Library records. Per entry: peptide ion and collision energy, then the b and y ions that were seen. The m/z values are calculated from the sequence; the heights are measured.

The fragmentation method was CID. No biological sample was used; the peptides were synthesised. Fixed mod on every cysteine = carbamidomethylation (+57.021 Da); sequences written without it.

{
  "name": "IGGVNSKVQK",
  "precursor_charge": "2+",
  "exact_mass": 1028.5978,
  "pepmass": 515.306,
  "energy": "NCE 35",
  "masses": [147.1128, 171.1128, 228.1343, 275.1714, 327.2027, 352.2085, 374.2398, 401.7427, 430.2534, 441.2456, 442.2534, 458.7642, 502.3347, 528.2776, 589.3668, 656.3726, 703.4097, 755.4410, 802.4781, 859.4996, 883.4996, 916.5211],
  "heights": [1, 3, 12, 5, 6, 3, 7, 10, 49, 4, 5, 100, 11, 2, 15, 6, 42, 12, 3, 6, 20, 9],
  "ann": ["y1", "b2", "b3", "y2", "b4", "y6 2+", "y3", "y7 2+", "y8 2+", "b5", "b9 2+", "y9 2+", "y4", "b6", "y5", "b7", "y6", "b8", "y7", "y8", "b9", "y9"]
}

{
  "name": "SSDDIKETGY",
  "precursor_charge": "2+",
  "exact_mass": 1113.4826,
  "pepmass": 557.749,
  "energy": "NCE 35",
  "masses": [175.0713, 182.0812, 239.1026, 290.0983, 340.1503, 388.1771, 405.1252, 413.2031, 438.7009, 467.2116, 469.1929, 470.7166, 514.2325, 518.2093, 597.2878, 646.3043, 710.3719, 775.3469, 825.3989, 876.3945, 933.4160, 940.4258],
  "heights": [10, 19, 28, 8, 12, 1, 28, 2, 2, 15, 8, 8, 9, 51, 100, 4, 34, 16, 27, 45, 44, 57],
  "ann": ["b2", "y1", "y2", "b3", "y3", "b7 2+", "b4", "y7 2+", "b8 2+", "b9 2+", "y4", "y8 2+", "y9 2+", "b5", "y5", "b6", "y6", "b7", "y7", "b8", "b9", "y8"]
}

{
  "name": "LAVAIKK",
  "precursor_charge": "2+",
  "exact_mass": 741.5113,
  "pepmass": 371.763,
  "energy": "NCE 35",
  "masses": [147.1128, 185.1284, 275.2078, 279.7023, 284.1969, 315.2209, 355.2340, 388.2918, 459.3289, 468.3181, 558.3973, 596.4130, 629.4344],
  "heights": [6, 39, 3, 20, 10, 8, 7, 10, 40, 6, 100, 1, 22],
  "ann": ["y1", "b2", "y2", "y5 2+", "b3", "y6 2+", "b4", "y3", "y4", "b5", "y5", "b6", "y6"]
}

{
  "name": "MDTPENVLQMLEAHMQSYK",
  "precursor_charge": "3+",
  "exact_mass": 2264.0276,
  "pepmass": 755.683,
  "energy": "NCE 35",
  "masses": [247.0747, 348.1224, 656.3073, 739.8602, 789.3943, 846.4158, 910.9371, 959.4635, 1009.9874, 1059.9683, 1067.5009],
  "heights": [3, 7, 1, 11, 3, 8, 7, 100, 37, 4, 23],
  "ann": ["b2", "b3", "y5", "y12 2+", "y13 2+", "y14 2+", "y15 2+", "y16 2+", "y17 2+", "b18 2+", "y18 2+"]
}

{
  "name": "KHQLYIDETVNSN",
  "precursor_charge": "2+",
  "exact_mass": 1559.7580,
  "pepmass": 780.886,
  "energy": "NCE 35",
  "masses": [266.1612, 334.1357, 433.2041, 507.3038, 534.2518, 564.7878, 614.3220, 663.2944, 670.3671, 671.3435, 714.8595, 716.8388, 891.4054, 898.4781, 1027.5208, 1054.4688, 1128.5684, 1167.5529, 1227.6368, 1295.6113, 1341.6797],
  "heights": [5, 14, 5, 14, 9, 5, 9, 14, 23, 55, 100, 9, 14, 36, 27, 14, 18, 5, 59, 9, 9],
  "ann": ["b2", "y3", "y4", "b4", "y5", "b9 2+", "b10 2+", "y6", "b5", "b11 2+", "b12 2+", "y12 2+", "y8", "b7", "b8", "y9", "b9", "y10", "b10", "y11", "b11"]
}